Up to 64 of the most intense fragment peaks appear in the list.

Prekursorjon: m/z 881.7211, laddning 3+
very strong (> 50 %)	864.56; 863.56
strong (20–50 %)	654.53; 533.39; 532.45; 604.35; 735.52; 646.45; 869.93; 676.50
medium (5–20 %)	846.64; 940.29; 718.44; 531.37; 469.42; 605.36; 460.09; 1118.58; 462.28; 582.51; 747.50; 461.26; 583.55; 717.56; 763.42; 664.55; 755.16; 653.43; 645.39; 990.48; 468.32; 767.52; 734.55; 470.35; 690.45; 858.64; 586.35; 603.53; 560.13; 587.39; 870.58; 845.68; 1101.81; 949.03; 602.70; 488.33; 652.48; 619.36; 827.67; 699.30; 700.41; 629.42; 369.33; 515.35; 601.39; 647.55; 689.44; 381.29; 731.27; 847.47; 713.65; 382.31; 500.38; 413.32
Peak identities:
- y5, 619.36
- y6, 676.50
- y7, 747.50
- y9, 990.48
- y10, 1118.58
- b13++, 763.42
- b14++, 827.67
- b16++, 949.03
- y4-H2O, 500.38
- y5-H2O, 601.39
- b7-NH3, 863.56
Sequence: [Carbamidomethyl]-QVHNESQTSEDNVQNEAGTIDDR
Est. probability: 0.25
Alternatives: QVH[Carbamidomethyl]NESQTSEDNVQNEAGTIDDR 0.05; QVHNE[Carbamidomethyl]SQTSEDNVQNEAGTIDDR 0.05; something unlisted 0.65
The site of the modification is ambiguous.
Measured neutral mass: 2642.141 Da

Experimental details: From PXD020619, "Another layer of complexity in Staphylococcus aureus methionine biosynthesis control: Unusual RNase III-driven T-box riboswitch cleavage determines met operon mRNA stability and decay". Taxon: Staphylococcus aureus subsp. aureus str. Newman. Proteolysis: trypsin. Spectra were acquired by CID fragmentation. Fragment tolerance: 0.5 m/z.